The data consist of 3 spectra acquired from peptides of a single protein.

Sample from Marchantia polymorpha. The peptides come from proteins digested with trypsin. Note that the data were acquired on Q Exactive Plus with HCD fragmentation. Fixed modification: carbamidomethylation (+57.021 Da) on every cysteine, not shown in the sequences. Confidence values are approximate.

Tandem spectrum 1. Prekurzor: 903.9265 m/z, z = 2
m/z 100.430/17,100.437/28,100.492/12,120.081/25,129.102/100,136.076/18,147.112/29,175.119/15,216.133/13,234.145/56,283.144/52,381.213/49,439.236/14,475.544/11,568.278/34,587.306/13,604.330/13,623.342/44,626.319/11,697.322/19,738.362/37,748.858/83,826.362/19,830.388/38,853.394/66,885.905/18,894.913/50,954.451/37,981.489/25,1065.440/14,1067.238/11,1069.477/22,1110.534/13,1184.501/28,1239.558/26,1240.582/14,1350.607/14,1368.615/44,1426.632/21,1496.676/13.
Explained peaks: y1 +K (147.112); y2 +S (234.145); y3 +F (381.213); y5 +LE (623.342); y6 +D (738.362); y7 +N[Deamidated] (853.394); y8 +K (981.489); y9 +E (1110.534); y10 +E (1239.558); y11 +E (1368.615); y12^2 +K (748.858); y13^2 +Y (830.388); b3 +FYK (439.236); b4 +E (568.278); b5 +E (697.322); b6 +E (826.362); b7 +K (954.451); b8 +N[Deamidated] (1069.477); b9 +D (1184.501); b11 +LE (1426.632); y1-H2O (129.102); y2-H2O (216.133); y11-H2O (1350.607); a2 (283.144); p-H2O^2 (894.913); imm F (120.081); imm Y (136.076)
Suggested sequence: FYKEEEKN[Deamidated]DLEFSK
Posterior probability: 99%
Lower-ranked matches: none found

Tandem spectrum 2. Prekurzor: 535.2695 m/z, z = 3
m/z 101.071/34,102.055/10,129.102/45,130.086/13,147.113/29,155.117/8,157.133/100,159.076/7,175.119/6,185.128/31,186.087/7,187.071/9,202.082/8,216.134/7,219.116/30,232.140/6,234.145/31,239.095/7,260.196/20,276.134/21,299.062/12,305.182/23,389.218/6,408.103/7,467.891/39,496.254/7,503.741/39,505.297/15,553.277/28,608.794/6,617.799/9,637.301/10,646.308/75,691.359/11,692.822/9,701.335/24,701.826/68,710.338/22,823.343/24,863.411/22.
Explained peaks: y1 +K (147.113); y2 +S (234.145); y3 +A (305.182); y5 +SL (505.297); y7 +GE (691.359); y9 +GD (863.411); y10^2 +K (496.254); y12^2 +GG (553.277); y13^2 +E (617.799); y14^2 +G (646.308); y15^2 +Q (710.338); b2 +AL (185.128); y1-H2O (129.102); y1-NH3 (130.086); y2-H2O (216.134); y13-H2O^2 (608.794); y14-H2O^2 (637.301); y15-H2O^2 (701.335); y15-NH3^2 (701.826); a2 (157.133); int AS (159.076); int QG (186.087); int GE (187.071); imm Q (101.071); imm E (102.055)
Suggested sequence: ALQGEGGKGDGESLASK
Posterior probability: 99%
Lower-ranked matches: none found

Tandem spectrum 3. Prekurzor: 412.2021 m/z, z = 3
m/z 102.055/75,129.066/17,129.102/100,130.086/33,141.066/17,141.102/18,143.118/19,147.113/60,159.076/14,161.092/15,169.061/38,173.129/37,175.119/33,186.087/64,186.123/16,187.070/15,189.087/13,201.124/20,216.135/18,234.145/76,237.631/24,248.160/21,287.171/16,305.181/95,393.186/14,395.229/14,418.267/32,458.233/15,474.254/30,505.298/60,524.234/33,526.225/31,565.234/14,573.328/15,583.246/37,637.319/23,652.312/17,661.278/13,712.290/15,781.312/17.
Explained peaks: y1 +K (147.113); y2 +S (234.145); y3 +A (305.181); y4 +L (418.267); y5 +S (505.298); b2 +EG (187.070); y1-H2O (129.102); y1-NH3 (130.086); y2-H2O (216.135); y3-H2O (287.171); y4-NH3^2 (201.124); b2-H2O (169.061); b6-H2O (526.225); b7-H2O (583.246); b8-H2O (712.290); a1 (102.055); a2 (159.076); int GK (186.123)
Suggested sequence: EGGKGDGESLASK
Posterior probability: 99%
Lower-ranked matches: none found

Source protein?
Phosphoglycerate kinase (AXG93_1543s1030, A0A176VXE6).

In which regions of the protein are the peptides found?
ALQGEGGKGDGESLASK (79-95), EGGKGDGESLASK (83-95), FYKEEEKNDLEFSK (220-233).

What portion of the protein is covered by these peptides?
31 of 502 residues; coverage 6%.